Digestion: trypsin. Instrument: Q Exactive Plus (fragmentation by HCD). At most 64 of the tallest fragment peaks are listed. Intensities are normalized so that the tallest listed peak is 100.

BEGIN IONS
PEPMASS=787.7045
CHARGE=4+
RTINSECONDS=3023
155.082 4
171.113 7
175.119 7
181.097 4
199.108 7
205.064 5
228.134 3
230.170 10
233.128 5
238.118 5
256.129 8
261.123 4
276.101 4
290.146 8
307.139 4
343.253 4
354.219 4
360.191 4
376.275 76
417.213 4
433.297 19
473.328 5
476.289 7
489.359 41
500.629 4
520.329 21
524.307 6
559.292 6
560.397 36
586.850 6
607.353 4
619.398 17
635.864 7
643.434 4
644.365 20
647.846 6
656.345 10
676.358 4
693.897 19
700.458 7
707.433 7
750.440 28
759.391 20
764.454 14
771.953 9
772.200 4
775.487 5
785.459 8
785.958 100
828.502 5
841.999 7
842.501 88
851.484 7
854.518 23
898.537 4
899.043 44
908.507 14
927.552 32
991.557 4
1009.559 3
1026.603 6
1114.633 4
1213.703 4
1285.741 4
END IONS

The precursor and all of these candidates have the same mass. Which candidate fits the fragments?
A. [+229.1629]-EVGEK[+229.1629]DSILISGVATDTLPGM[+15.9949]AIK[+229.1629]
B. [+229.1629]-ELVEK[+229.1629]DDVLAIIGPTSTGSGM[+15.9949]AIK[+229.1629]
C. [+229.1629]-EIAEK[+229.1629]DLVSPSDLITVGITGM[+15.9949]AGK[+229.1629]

B

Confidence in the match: 0.98
Explained peaks: 155.08 -> internal GP, 171.11 -> internal IG, 181.10 -> internal PT-18, 199.11 -> internal PT, 205.06 -> internal GM[+15.9949], 230.17 -> whole tag, 238.12 -> internal GPT-18, 256.13 -> internal GPT, 276.10 -> internal GM[+15.9949]A, 354.22 -> y4^2, 376.28 -> y1, 489.36 -> y2, 520.33 -> b5-18^2, 560.40 -> y3, 586.85 -> b6^2, 643.43 -> y4-64, 644.37 -> b7^2, 647.85 -> y11^2, 676.36 -> y12^2, 693.90 -> b8^2, 700.46 -> y5-64, 707.43 -> y4, 750.44 -> b9^2, 764.45 -> y5, 785.96 -> b10^2, 842.50 -> b11^2, 851.48 -> y6, 899.04 -> b12^2, 908.51 -> y7, 927.55 -> b13^2, 1009.56 -> y8, 1026.60 -> b15^2